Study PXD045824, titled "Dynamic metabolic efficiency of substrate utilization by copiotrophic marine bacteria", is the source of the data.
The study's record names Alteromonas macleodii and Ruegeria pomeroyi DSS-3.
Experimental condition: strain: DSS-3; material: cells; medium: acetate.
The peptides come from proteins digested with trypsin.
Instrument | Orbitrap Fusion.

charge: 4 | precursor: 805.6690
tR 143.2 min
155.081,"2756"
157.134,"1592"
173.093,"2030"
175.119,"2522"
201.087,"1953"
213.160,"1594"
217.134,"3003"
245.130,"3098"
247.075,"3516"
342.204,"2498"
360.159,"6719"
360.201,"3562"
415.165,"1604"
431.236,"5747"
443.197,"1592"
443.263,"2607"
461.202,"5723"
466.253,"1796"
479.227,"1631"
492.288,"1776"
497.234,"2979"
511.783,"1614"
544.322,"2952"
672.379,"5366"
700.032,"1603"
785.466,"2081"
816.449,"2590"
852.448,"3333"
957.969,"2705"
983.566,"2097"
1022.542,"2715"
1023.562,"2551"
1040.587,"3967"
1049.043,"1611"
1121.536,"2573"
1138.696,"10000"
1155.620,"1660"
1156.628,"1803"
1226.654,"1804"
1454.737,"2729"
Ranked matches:
  GLPGAGVDIIELGLPFTDPMADGPTIQLAGQR (fairly confident, 90%)
Mods: none | Formula: C143H231N37O45S | Calculated monoisotopic mass: 3218.6645 Da | Precursor mass error: -5.5 ppm | Matched intensity: 51% | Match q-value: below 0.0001 | Source protein: Tryptophan synthase alpha chain (trpA, Q5LV87) | Neutral mass: 3218.647 Da | Stretches of unproven order: G1-E11, L12-L14, P15-D18, P19-M20, P24-T25, G30-Q31
Identified fragments: 175.119 [y1], 342.204 [DII internal], 360.201 [y3], 415.165 [DPMA internal], 431.236 [y4], 461.202 [PFTD internal], 492.288 [y9++], 497.234 [PGAGVD internal], 544.322 [y5], 672.379 [y6], 785.466 [y7], 957.969 [y18++], 983.566 [y9], 1022.542 [b11], 1023.562 [y10-NH3], 1040.587 [y10], 1155.620 [y11], 1156.628 [y11 isotope], 1226.654 [y12], 1454.737 [y14]